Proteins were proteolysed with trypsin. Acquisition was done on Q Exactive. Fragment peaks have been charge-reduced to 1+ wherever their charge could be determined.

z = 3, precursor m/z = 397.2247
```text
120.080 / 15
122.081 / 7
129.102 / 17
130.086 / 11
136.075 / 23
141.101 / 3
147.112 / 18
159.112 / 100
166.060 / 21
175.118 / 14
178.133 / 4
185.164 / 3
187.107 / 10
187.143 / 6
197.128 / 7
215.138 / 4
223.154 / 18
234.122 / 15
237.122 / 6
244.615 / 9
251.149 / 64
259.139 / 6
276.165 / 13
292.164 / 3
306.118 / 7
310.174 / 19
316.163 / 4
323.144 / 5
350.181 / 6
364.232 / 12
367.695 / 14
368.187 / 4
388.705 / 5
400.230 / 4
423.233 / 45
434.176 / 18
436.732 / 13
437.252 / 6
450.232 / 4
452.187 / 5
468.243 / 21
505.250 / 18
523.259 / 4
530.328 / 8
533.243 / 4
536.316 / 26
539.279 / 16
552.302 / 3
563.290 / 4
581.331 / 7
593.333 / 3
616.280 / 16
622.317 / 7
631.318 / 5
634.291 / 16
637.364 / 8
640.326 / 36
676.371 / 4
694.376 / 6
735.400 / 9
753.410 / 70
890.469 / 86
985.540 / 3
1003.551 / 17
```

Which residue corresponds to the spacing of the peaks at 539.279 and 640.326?
Between the peaks lies a gap of 101.047, matching threonine (T), for which the residue mass is 101.048.

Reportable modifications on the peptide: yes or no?
None to report.

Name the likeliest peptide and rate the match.
SVIHLTAGTYK
Match confidence: almost certain, 99%

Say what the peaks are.
129.10 y1-18 | 130.09 y1-17 | 136.08 imm Y | 147.11 y1 | 159.11 a2 | 187.11 b2 | 187.14 int(LT-28) | 197.13 int(LT-18) | 215.14 int(LT) | 223.15 int(IH-28) | 251.15 int(IH) | 292.16 y2-18 | 310.17 y2 | 364.23 int(IHL) | 423.23 int(HLTA) | 436.73 y8-18^2 | 437.25 b4 | 450.23 y4-18 | 468.24 y4 | 539.28 y5 | 622.32 y6-18 | 640.33 y6 | 735.40 y7-18 | 753.41 y7 | 890.47 y8 | 985.54 y9-18 | 1003.55 y9